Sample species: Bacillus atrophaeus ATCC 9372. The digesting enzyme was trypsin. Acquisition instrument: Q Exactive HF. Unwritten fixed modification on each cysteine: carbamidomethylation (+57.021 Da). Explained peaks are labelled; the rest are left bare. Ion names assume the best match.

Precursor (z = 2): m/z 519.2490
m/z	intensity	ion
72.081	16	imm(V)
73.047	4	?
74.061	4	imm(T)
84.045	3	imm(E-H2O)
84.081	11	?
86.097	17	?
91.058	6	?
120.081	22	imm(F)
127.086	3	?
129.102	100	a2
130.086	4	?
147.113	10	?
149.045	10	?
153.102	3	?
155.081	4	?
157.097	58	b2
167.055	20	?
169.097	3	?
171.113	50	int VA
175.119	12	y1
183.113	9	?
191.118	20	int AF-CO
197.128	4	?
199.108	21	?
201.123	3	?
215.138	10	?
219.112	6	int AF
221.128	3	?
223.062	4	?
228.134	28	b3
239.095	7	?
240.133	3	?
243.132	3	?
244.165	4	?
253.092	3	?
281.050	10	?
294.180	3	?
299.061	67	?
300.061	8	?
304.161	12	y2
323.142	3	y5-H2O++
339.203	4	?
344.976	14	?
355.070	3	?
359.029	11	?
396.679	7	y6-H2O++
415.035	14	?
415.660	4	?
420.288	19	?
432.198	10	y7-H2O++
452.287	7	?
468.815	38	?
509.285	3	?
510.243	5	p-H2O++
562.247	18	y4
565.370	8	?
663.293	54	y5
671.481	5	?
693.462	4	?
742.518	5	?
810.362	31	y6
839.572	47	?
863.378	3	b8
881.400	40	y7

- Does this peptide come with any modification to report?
  No, none to report.

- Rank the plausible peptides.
  GVAFTEEER
Reliability: 0.99

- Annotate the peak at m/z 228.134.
  m/z 228.134, ion b3, the first 3 residues (GVA), charge 1+.

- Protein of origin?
  Malate dehydrogenase (BATR1942_12745, A0ABM5M063), residues 30 to 38.